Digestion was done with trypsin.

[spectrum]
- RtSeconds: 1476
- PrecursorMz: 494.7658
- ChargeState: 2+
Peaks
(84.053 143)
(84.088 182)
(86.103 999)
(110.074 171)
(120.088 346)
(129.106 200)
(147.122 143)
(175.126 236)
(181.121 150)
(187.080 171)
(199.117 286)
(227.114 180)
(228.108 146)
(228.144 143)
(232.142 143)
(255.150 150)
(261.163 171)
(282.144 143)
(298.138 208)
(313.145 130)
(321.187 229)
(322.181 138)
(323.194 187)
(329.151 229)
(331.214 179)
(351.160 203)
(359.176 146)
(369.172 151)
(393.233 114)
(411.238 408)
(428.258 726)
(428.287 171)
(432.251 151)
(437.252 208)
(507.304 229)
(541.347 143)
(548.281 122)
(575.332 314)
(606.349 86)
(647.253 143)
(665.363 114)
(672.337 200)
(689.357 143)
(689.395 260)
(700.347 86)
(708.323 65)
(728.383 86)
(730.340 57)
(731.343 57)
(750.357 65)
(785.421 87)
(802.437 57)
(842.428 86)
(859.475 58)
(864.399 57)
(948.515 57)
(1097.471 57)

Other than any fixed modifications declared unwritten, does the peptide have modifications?
None.

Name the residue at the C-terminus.
The residue is arginine (R).

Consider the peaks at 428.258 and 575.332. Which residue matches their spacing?
Observed difference: 147.074. Matching residue: phenylalanine (F). Residue mass: 147.068.

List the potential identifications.
EGLNFPVGR
Estimated probability: 0.99

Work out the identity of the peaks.
232.142 → y2
282.144 → b3-H2O
331.214 → y3
359.176 → internal NFP
393.233 → y7-NH3 2+
411.238 → y4-NH3
428.258 → y4
575.332 → y5
672.337 → y6-NH3
689.357 → y6
785.421 → y7-NH3
802.437 → y7
842.428 → y8-NH3
859.475 → y8

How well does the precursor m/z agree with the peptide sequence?
The calculated value is m/z 494.7642, and the resulting error is +3.3 ppm.